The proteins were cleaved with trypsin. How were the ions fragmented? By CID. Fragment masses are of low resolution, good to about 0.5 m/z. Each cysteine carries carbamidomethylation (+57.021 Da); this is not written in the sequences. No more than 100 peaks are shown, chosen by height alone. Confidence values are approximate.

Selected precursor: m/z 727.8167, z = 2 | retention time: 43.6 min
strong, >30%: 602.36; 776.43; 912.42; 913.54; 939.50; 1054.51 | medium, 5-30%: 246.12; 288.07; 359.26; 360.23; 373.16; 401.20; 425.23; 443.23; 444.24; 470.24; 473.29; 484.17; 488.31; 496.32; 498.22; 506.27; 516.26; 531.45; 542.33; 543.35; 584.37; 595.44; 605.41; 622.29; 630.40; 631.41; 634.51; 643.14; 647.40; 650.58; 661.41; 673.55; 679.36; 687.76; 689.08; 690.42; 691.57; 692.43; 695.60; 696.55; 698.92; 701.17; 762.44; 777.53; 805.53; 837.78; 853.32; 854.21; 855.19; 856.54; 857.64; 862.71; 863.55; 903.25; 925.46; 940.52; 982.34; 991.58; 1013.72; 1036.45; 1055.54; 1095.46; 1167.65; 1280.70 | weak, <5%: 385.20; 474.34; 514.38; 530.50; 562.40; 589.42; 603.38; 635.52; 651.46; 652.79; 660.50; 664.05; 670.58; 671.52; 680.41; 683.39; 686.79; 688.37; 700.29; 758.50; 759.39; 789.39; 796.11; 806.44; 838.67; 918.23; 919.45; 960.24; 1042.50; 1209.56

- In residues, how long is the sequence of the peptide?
  12 residues in total.

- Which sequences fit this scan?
  DGDIT(fo)YCELNAR
Est. probability: 90%

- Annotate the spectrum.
  246.12 y2, 288.07 b3, 360.23 y3, 373.16 a4, 401.20 b4, 473.29 y4, 474.34 y4 M+1, 584.37 y5-H2O or y9++, 602.36 y5, 603.38 y5 M+1, 661.41 y11-H2O++, 762.44 y6, 853.32 b7, 925.46 y7, 982.34 b8, 1036.45 y8-H2O, 1054.51 y8, 1055.54 y8 M+1, 1095.46 b9, 1167.65 y9, 1209.56 b10

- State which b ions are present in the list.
  b3, b4, b7, b8, b9 and b10.

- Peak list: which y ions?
  y2, y3, y4, y5, y6, y7, y8 and y9.

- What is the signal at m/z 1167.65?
  Ion: y9. m/z: 1167.65. Corresponds to the last 9 residues (ITYCELNAR), charge 1+.